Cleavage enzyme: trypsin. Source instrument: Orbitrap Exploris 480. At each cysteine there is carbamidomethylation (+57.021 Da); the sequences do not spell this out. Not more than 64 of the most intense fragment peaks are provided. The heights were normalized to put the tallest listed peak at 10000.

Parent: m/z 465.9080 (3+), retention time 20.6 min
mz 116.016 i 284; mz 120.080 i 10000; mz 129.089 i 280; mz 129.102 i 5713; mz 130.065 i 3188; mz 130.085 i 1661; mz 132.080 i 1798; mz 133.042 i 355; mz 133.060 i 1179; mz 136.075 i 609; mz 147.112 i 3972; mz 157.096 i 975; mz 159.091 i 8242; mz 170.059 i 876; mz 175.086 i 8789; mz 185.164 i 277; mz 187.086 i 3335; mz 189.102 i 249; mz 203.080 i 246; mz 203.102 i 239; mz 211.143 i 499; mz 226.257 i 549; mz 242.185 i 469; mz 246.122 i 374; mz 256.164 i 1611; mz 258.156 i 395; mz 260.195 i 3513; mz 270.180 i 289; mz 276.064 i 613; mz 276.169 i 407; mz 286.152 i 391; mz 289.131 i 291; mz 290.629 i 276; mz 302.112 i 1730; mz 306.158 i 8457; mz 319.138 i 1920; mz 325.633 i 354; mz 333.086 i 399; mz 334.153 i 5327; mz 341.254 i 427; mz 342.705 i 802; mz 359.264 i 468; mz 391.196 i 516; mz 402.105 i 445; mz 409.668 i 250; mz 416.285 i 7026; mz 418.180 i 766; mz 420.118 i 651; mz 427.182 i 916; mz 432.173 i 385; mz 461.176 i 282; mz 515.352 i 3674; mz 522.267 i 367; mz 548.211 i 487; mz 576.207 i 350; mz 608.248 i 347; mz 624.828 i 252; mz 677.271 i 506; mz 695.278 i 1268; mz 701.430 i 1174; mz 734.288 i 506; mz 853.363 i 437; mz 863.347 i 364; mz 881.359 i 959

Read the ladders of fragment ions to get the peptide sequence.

Taking the precursor at m/z 465.9080 with its charge of 3+, we get a neutral mass of 1394.702 Da.

y ions in order from the C-terminus, measured from water plus a proton (19.018):
y1 147.112: +128.094 = K
y2 260.195: +113.083 = L/I
y3 359.264: +99.069 = V
y4 416.285: +57.021 = G
y5 515.352: +99.067 = V
y6 701.430: +186.078 = W
Difference between MH+ and the last y ion: 694.28 = a gap that this step does not resolve

From the N-terminus, the b series, with one proton (1.007) as its origin:
b2 276.169: +275.162 = a gap (could be F + K, in either order)
b3 391.196: +115.027 = D
b5 608.248: +217.052 = a gap (could be C(+57.02) + G, in either order)
b6 695.278: +87.030 = S
b7 881.359: +186.081 = W

Reading, N- to C-terminus: {275.162}D{217.052}SWVGVLK (unresolved stretches are given as masses). Any L could be I.

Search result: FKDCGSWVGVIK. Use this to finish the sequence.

- FK: calculated 275.163, observed 275.162
- C(cam)G: calculated 217.052, observed 217.052
Peptide mass: 1394.702 Da (calculated).

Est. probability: 0.99
Interpreted peaks: 147.112 -> y1, 260.195 -> y2, 359.264 -> y3, 416.285 -> y4, 515.352 -> y5, 701.430 -> y6, 276.169 -> b2, 391.196 -> b3, 608.248 -> b5, 695.278 -> b6, 881.359 -> b7, 129.102 -> y1-H2O, 130.085 -> y1-NH3, 242.185 -> y2-H2O, 341.254 -> y3-H2O, 342.705 -> y6-NH3(2+), 258.156 -> b2-H2O, 677.271 -> b6-H2O, 863.347 -> b7-H2O, 432.173 -> b7-H2O(2+), 853.363 -> a7, 157.096 -> VG internal, 256.164 -> VGV internal, 270.180 -> GVI internal, 276.064 -> DC internal, 286.152 -> WV internal, 333.086 -> DCG internal, 420.118 -> DCGS internal, 461.176 -> KDCG internal, 120.080 -> F immonium, 133.042 -> C(cam) immonium, 159.091 -> W immonium